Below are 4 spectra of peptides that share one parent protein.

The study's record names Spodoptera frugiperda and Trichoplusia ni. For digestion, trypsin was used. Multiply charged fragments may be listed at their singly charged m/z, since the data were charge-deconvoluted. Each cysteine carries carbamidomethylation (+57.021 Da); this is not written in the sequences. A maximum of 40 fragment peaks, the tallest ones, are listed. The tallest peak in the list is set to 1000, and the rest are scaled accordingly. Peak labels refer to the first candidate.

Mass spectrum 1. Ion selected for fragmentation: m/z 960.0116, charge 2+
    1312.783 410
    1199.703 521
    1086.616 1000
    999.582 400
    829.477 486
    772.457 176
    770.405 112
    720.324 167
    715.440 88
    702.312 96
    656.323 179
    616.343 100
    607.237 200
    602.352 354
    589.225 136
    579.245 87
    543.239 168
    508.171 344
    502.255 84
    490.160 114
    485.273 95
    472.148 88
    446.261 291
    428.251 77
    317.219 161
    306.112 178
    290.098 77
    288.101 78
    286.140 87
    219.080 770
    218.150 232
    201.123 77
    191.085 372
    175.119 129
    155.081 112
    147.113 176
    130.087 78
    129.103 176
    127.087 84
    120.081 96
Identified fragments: 147.113 y1, 218.150 y2, 317.219 y3, 446.261 y4, 602.352 y6, 715.440 y7, 772.457 y8, 829.477 y9, 999.582 y11, 1086.616 y12, 1199.703 y13, 1312.783 y14, 219.080 b2, 306.112 b3, 508.171 b5, 607.237 b6, 720.324 b7, 129.103 y1-H2O, 130.087 y1-NH3, 201.123 y2-NH3, 428.251 y4-H2O, 155.081 b2-CH4SO, 288.101 b3-H2O, 490.160 b5-H2O, 543.239 b6-CH4SO, 589.225 b6-H2O, 656.323 b7-CH4SO, 702.312 b7-H2O, 191.085 a2, 579.245 a6, 286.140 int. GVE, 290.098 int. SSD
ID: M[+15.9949]ASSDVLISGLGGLGVEVAK
Probability: 0.99
Alternative assignments: nothing close

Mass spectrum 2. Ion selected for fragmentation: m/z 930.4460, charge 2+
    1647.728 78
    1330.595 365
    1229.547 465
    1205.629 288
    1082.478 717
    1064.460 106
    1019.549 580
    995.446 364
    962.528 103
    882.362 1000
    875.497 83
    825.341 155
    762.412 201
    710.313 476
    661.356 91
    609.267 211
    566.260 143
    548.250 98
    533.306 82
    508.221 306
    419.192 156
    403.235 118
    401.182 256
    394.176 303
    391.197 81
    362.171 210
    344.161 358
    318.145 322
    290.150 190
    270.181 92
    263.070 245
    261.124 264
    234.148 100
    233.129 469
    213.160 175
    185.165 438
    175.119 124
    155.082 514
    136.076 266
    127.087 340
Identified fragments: 234.148 y2, 394.176 y3, 508.221 y4, 609.267 y5, 710.313 y6, 825.341 y7, 882.362 y8, 995.446 y9, 1082.478 y10, 1229.547 y11, 1330.595 y12, 1647.728 y15, 213.160 b2, 270.181 b3, 1064.460 y10-H2O, 185.165 a2, 127.087 int. GP-CO, 155.082 int. GP, 233.129 int. PY-CO, 261.124 int. PY, 318.145 int. GPY, 344.161 int. PYT-H2O, 362.171 int. PYT, 419.192 int. GPYT, 136.076 imm. Y
ID: VLGPYTFSIGDTTNCSK
Probability: 0.99
Alternative assignments: nothing close

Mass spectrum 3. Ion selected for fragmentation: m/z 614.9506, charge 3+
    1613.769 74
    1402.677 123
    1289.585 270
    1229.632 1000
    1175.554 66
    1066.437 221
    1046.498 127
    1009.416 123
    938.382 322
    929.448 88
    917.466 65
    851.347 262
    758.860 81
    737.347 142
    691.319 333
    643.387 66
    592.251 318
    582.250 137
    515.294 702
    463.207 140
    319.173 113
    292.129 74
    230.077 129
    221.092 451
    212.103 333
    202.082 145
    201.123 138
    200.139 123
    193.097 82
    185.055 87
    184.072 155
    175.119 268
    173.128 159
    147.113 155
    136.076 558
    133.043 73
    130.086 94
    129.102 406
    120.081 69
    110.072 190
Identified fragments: 175.119 y1, 319.173 y3, 515.294 y5, 643.387 y6, 917.466 y8, 1046.498 y9, 1175.554 y10, 1289.585 y11, 1402.677 y12, 758.860 y13^2+, 1613.769 y14, 230.077 b2, 202.082 a2, 133.043 imm. C(cam)
ID: NDPNLNEENCKPVGSR
Probability: 0.99
Alternative assignments: nothing close

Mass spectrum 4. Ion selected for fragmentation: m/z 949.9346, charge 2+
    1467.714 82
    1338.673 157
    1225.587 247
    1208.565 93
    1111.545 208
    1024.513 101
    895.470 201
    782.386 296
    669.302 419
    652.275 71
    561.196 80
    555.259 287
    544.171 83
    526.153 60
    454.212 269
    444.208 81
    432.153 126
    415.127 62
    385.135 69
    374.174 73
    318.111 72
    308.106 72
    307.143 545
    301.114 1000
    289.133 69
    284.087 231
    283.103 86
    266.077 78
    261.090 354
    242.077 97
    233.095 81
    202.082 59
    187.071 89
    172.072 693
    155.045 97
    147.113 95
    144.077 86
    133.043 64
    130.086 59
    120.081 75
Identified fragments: 147.113 y1, 307.143 y2, 454.212 y3, 555.259 y4, 669.302 y5, 782.386 y6, 895.470 y7, 1024.513 y8, 1111.545 y9, 1225.587 y10, 1338.673 y11, 1467.714 y12, 172.072 b2, 301.114 b3, 432.153 b4, 561.196 b5, 130.086 y1-NH3, 289.133 y2-H2O, 652.275 y5-NH3, 1208.565 y10-NH3, 155.045 b2-NH3, 283.103 b3-H2O, 284.087 b3-NH3, 415.127 b4-NH3, 544.171 b5-NH3, 144.077 a2, 187.071 int. GE, 202.082 int. NS, 233.095 int. EM-CO, 261.090 int. EM, 308.106 int. FC, 318.111 int. GEM, 374.174 int. MEL, 444.208 int. ELNS, 120.081 imm. F, 133.043 imm. C(cam)
ID: NGEMELNSELLNTFCK
Probability: 0.99
Alternative assignments: nothing close

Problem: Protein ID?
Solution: E1 ubiquitin-activating enzyme (LOC118269427, A0A2H1X2R9, Spodoptera frugiperda).

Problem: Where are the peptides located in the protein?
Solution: MASSDVLISGLGGLGVEVAK (63-82), VLGPYTFSIGDTTNCSK (262-278), NGEMELNSELLNTFCK (363-378), NDPNLNEENCKPVGSR (425-440).

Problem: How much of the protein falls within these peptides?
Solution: 69 out of 1040 residues (7%).